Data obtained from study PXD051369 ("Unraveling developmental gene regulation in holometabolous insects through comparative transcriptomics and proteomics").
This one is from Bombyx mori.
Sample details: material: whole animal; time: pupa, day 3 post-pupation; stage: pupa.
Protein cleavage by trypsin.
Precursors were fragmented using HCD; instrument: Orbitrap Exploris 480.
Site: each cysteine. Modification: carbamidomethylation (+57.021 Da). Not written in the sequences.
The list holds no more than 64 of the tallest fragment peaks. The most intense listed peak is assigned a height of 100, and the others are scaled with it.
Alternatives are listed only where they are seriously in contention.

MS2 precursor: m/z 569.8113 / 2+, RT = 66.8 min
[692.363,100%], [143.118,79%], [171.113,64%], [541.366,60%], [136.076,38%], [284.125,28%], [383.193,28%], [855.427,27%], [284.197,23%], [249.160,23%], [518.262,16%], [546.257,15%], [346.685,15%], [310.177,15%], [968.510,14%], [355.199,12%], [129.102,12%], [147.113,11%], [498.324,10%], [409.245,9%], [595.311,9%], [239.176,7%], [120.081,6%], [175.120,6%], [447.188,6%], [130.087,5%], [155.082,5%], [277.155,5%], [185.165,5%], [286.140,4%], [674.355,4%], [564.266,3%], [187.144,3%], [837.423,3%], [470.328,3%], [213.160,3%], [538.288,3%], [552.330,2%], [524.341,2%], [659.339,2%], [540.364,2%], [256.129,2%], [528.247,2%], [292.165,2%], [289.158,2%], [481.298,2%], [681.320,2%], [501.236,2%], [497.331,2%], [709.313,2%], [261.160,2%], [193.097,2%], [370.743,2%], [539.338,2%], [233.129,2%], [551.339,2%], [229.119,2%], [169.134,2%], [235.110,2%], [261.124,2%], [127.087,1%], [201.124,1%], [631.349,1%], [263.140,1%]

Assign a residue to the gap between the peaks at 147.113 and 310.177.
Taking the difference yields 163.064, in agreement with tyrosine (Y), residue mass 163.063.

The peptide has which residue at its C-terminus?
Lysine, symbol K.

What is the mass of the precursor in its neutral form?
That works out to 1137.608 Da: (m/z − 1.00728) × 2.

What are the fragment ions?
147.113 -> y1 +K | 310.177 -> y2 +Y | 409.245 -> y3 +V | 538.288 -> y4 +E | 595.311 -> y5 +G | 692.363 -> y6 +P | 346.685 -> y6 2+ | 855.427 -> y7 +Y | 968.510 -> y8 +L | 171.113 -> b2 +AV | 284.197 -> b3 +L | 129.102 -> y1-H2O | 130.087 -> y1-NH3 | 292.165 -> y2-H2O | 674.355 -> y6-H2O | 837.423 -> y7-H2O | 143.118 -> a2 | 127.087 -> internal PG-CO | 155.082 -> internal PG | 185.165 -> internal VL-CO | 201.124 -> internal EV-CO | 213.160 -> internal VL | 229.119 -> internal EV | 233.129 -> internal YP-CO | 249.160 -> internal LY-CO | 261.124 -> internal YP | 263.140 -> internal VY | 277.155 -> internal LY | 284.125 -> internal PGE | 286.140 -> internal GEV | 383.193 -> internal PGEV | 447.188 -> internal YPGE | 546.257 -> internal PGEVY | 136.076 -> imm. Y

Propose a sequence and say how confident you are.
AVLYPGEVYK (0.99)

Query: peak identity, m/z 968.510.
At m/z 968.510: y8, corresponding to the last 8 residues (LYPGEVYK), charge 1+.

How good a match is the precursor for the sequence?
Against the calculated m/z of 569.8108, the error is +0.9 ppm.

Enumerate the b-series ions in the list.
b2 and b3.

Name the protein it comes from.
Aldose 1-epimerase (101741280, A0A8R2AIQ5), residues 331 to 340.